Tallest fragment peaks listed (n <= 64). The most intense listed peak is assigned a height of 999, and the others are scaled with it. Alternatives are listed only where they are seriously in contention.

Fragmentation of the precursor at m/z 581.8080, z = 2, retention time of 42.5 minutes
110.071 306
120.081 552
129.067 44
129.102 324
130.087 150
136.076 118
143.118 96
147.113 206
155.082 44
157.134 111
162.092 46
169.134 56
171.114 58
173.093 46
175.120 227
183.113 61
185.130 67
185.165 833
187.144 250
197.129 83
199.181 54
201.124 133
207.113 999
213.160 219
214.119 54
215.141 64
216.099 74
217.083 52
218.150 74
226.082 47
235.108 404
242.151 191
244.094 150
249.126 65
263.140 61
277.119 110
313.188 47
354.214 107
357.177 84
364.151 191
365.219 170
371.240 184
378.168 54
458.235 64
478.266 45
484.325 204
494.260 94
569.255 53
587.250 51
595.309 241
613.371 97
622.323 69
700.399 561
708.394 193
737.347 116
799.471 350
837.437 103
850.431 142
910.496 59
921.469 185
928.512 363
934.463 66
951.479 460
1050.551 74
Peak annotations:
  175.120 y1 +R
  371.240 y3 +PV
  484.325 y4 +L
  613.371 y5 +E
  700.399 y6 +S
  799.471 y7 +V
  928.512 y8 +E
  235.108 b2 +SF
  364.151 b3 +E
  354.214 y3-NH3
  910.496 y8-H2O
  207.113 a2
  120.081 imm F
Candidates:
- SFEVSELPVR | confident, 99%
Calculated mass: 1161.6030 Da
Explained intensity: 40%
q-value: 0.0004
Neutral mass: 1161.601 Da

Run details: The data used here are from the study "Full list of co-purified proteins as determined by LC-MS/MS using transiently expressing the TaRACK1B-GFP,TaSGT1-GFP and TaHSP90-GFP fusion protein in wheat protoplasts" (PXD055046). Organism(s): Triticum aestivum. GFP-tagged wheat proteins TaRACK1B, TaSGT1 and TaHSP90 were transiently expressed in wheat protoplasts and immunoprecipitated to identify their co-purifying interacting proteins by LC-MS/MS. Each run holds the pull-down of one bait protein. Conditions of this sample: material: protoplasts; genotype: transient expression of TaSGT1-GFP; treatment: bait TaSGT1-GFP; time: 16 h after transfection; extract: immunoprecipitation eluate. The protease used was trypsin. Fragmentation used: HCD.